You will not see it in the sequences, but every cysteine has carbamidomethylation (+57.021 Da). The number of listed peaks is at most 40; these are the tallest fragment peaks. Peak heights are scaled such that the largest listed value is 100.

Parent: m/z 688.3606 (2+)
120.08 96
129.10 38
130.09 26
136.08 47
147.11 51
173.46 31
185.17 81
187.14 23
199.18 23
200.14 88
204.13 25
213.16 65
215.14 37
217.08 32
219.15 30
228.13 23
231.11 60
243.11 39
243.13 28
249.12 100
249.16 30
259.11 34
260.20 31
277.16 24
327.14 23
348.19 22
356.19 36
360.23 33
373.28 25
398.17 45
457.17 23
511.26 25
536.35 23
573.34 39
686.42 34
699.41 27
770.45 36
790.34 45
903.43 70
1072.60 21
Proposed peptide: EFTDLAYYLIK
Probability: 0.99
Alternatives: none close
Modified residues: none
Chemical formula: C67H98N12O19
Calculated monoisotopic mass: 1374.7071 Da
Mass error: -0.3 ppm
Backbone bonds with an ion: 6 of 10
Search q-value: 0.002
Fragment matches: 120.08 immonium F; 129.10 y1-18; 130.09 y1-17; 136.08 immonium Y; 147.11 y1; 249.12 a2; 259.11 b2-18; 260.20 y2; 348.19 LAY internal; 373.28 y3; 398.17 AYY internal; 511.26 LAYY internal; 536.35 y4; 699.41 y5; 770.45 y6
Probably mixed in: VIFVTGGGGSIGSELINQIAK, 3+, precursor 687.38. Ions: 213.16 b2; 360.23 b3; 573.34 y5; 686.42 y6; 1072.60 y10

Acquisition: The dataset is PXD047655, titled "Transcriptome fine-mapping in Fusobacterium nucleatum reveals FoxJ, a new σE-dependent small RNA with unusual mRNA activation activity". Sample: Fusobacterium nucleatum subsp. nucleatum ATCC 23726. Experimental condition: strain: ATCC 23726; material: cells; genome: NZ_CP028109.1. The digestion used trypsin. The measurements used Orbitrap Fusion as the mass spectrometer and HCD for fragmentation.